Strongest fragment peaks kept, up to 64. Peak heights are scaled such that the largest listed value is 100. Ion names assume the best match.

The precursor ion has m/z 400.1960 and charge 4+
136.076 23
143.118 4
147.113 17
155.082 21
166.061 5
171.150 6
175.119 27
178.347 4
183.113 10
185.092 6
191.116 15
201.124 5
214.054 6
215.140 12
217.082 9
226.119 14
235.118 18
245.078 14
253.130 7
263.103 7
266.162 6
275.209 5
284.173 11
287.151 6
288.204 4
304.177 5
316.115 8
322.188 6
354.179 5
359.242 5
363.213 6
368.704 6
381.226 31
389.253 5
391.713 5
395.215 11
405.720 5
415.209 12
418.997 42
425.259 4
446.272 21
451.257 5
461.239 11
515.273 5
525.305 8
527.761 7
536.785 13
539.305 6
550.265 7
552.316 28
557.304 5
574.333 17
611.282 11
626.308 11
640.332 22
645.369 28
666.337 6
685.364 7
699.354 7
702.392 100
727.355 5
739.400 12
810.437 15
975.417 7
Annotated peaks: y1+ (147.113); y3++ (191.116); a2+ (215.140); y2-H2O+ (266.162); y2+ (284.173); y3-H2O+ (363.213); y3+ (381.226); y5+ (611.282)
Peptide: IEFRPNTEDDPHK, strong
Chemical formula: C69H104N20O24
Calculated monoisotopic mass: 1596.7532 Da
Mass error: +1.0 ppm
Share of listed intensity explained: 14%
Bonds covered: 4 of 12
Measured neutral mass: 1596.755 Da

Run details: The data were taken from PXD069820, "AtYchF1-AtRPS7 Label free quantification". This one is from Arabidopsis thaliana. Conditions of this sample: material: whole seedlings; time: 11 days old. Enzymatic digestion was performed using trypsin. Instrument and fragmentation method: Orbitrap Fusion Lumos, HCD.